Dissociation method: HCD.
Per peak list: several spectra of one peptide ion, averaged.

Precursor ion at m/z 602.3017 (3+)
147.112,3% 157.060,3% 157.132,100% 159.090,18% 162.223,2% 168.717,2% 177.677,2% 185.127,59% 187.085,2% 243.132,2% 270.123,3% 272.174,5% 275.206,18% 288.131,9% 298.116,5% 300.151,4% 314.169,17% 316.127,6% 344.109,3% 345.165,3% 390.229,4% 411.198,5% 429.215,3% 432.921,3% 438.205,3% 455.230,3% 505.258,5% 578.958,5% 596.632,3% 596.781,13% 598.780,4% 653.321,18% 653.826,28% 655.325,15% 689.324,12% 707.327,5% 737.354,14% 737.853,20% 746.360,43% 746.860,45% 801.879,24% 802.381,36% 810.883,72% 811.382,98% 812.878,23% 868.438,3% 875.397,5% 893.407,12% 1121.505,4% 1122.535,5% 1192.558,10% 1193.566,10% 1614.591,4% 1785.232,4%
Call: ALEWLADIWW[Oxidation]DDKK (0.98)
Modifications: oxidation on W10
Elemental formula: C86H121N19O24
Calculated mass: 1803.8832 Da
Explained intensity: 89%
Bond coverage: 11 of 13
Peak labels:
a2 157.132
y12 2+ iso1 811.382
y12 2+ 810.883
b2 185.127
y11 2+ iso1 746.860
y11 2+ 746.360
y12-H2O 2+ iso1 802.381
y10 2+ iso1 653.826
y12-H2O 2+ 801.879
y11-NH3 2+ 737.853
y2 275.206
y10 2+ 653.321
imm W 159.090
b3 314.169
y11-H2O 2+ 737.354
y9 2+ 596.781
y6 893.407
y5-H2O 689.324
y9 iso1 1193.566
y9 1192.558
internal EW-CO 288.131
internal EW 316.127
internal EW-H2O 298.116
y6-H2O 875.397
y5 707.327
internal LEW-H2O 411.198
y4 505.258
y8 1121.505
internal LAD 300.151
y3 390.229
y5-H2O 2+ 345.165
y6-H2O 2+ 438.205
y1 147.112
internal LEW 429.215
internal LE 243.132